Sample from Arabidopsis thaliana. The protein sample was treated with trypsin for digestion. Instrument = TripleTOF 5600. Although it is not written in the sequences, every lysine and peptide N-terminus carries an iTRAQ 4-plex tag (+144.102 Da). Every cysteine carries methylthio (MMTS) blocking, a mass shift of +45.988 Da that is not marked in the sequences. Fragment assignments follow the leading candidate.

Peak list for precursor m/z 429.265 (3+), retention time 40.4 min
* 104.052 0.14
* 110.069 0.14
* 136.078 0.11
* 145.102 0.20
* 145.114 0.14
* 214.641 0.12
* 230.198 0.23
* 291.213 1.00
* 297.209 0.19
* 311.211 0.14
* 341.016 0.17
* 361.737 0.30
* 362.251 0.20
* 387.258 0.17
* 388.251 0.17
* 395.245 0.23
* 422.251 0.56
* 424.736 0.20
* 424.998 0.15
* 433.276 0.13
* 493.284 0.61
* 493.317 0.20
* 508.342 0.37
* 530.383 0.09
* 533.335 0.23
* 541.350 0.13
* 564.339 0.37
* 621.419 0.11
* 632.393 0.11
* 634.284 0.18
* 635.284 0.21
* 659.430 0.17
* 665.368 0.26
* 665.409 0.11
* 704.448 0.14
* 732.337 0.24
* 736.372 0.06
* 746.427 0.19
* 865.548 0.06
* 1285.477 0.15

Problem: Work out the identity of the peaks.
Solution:
291.213,y1 +K
422.251,y2 +M
493.284,y3 +A
564.339,y4 +A
665.368,y5 +T
395.245,b2 +LH
508.342,b3 +L
621.419,b4 +L
311.211,b4^2
361.737,b5^2 +T
704.448,b5-H2O
388.251,b6-H2O^2
230.198,a1
104.052,imm(M)
110.069,imm(H)

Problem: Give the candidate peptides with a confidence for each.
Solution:
1. LHLLTAAMK, 99%

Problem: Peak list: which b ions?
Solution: b2, b3, b4 and b5.

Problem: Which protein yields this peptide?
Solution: Beta-adaptin-like protein A (BETAA-AD, Q9LDK9), residues 503 to 511; number of other genes with the same peptide: 4.

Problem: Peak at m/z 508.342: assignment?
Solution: The signal at m/z 508.342 corresponds to b3, namely the first 3 residues (LHL), charge 1+.